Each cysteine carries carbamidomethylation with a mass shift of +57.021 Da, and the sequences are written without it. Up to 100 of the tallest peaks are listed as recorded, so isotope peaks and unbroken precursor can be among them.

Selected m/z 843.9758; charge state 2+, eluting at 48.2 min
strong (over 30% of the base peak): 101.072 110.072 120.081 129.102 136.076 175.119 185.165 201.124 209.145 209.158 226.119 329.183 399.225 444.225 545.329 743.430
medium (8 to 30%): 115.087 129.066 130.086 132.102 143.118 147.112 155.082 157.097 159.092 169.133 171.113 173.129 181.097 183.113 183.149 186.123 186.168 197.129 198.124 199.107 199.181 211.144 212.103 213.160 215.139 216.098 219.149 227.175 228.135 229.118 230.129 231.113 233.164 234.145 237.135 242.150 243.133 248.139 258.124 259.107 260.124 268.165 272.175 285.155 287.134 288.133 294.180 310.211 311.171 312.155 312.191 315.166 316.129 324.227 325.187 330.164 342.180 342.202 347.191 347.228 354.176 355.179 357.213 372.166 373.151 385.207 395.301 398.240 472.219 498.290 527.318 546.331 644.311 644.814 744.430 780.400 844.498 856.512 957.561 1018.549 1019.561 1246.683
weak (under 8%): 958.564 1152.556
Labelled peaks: 147.112 = y1 | 234.145 = y2 | 347.228 = y3 | 545.329 = y5 | 743.430 = y7 | 856.512 = y8 | 957.561 = y9 | 129.102 = y1-H2O | 130.086 = y1-NH3 | 527.318 = y5-H2O | 258.124 = b2-H2O | 259.107 = b2-NH3 | 316.129 = b3-NH3 | 372.166 = b4-H2O | 373.151 = b4-NH3 | 472.219 = b5-NH3 | 101.072 = a1 | 248.139 = a2 | 285.155 = int(GVQ) | 294.180 = int(TLP-H2O) | 312.191 = int(TLP) | 398.240 = int(GVQL) | 399.225 = int(PTLS) | 120.081 = imm. F | 546.331 = y5+i | 744.430 = y7+i | 958.564 = y9+i
Sequence: QFGGVQLTLPTPTLSK
How sure: 90%
Modifications: none
Elemental formula: C77H127N19O23
Mass error: +1.1 ppm
Intensity explained: 31%
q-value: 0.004
Neutral mass: 1685.937 Da

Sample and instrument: The sample was prepared from Macrostomum lignano. The sample: strain: DV1. Proteins were digested with trypsin. Which instrument and fragmentation? Q Exactive and HCD.